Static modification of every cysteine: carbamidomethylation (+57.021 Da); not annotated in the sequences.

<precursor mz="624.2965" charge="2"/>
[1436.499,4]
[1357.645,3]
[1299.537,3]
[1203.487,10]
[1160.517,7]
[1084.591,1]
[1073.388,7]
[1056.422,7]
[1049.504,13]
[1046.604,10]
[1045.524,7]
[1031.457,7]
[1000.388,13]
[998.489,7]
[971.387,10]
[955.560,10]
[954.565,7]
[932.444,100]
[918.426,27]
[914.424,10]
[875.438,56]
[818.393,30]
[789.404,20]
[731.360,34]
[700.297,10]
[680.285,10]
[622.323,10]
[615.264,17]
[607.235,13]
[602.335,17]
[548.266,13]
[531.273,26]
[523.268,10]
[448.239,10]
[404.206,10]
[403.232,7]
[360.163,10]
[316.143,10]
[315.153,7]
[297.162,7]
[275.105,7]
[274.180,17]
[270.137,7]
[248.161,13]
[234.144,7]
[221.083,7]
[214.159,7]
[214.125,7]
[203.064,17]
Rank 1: SDLGGSEAGAEVR
Probability correct: 0.99
Molecular formula: C49H82N16O22; Mass error: -0.4 ppm; Matched intensity: 43%; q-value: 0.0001; Measured neutral mass: 1246.578 Da
Fragment annotation: 203.064: b2, 403.232: y3, 523.268: y11²⁺, 602.335: y6, 731.360: y7, 818.393: y8, 875.438: y9, 914.424: y10-H2O, 932.444: y10, 1045.524: y11

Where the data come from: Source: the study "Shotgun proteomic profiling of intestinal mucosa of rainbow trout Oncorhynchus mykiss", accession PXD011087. Sample species: Oncorhynchus mykiss. The sample: material: posterior intestinal mucosa; treatment: mock exposure (sterile tryptic soya broth); time: 3 days post exposure; extract: FASP tryptic digest. Proteins were proteolysed with trypsin. Instrument of acquisition: TripleTOF 5600.